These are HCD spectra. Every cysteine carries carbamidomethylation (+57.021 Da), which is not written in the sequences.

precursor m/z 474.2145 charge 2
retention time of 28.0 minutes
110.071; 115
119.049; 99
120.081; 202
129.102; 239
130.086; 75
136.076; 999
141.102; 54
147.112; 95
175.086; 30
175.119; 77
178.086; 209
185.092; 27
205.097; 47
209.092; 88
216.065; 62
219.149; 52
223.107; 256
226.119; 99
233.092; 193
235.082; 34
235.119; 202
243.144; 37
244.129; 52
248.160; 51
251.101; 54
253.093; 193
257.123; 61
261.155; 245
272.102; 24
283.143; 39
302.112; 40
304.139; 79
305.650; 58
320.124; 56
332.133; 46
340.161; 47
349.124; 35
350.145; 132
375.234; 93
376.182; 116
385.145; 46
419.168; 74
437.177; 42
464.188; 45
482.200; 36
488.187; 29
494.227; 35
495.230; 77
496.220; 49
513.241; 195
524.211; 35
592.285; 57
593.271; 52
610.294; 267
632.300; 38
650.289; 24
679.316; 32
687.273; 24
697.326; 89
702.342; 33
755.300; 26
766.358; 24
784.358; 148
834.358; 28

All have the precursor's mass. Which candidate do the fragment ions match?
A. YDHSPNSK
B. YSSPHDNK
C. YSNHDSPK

B fits best.

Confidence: secure, 99%
Peak annotations:
Y immonium 136.076
y5 610.294
a2 223.107
y2 261.155
y1-H2O 129.102
int PH 235.119
y4 513.241
int HD 253.093
b2-H2O 233.092
y7 784.358
int PHD 350.145
y3 376.182
H immonium 110.071
y1 147.112
y6 697.326
y4-H2O 495.230
y1-NH3 130.086
y4++ 257.123
y5++ 305.650
y5-H2O 592.285
b3-H2O 320.124
b2 251.101
y2-NH3 244.129
y5-NH3 593.271
y4-NH3 496.220
y6-H2O++ 340.161
int PHDN 464.188
int SPHD 437.177
y2-H2O 243.144
y6-H2O 679.316
int SP 185.092
b6 687.273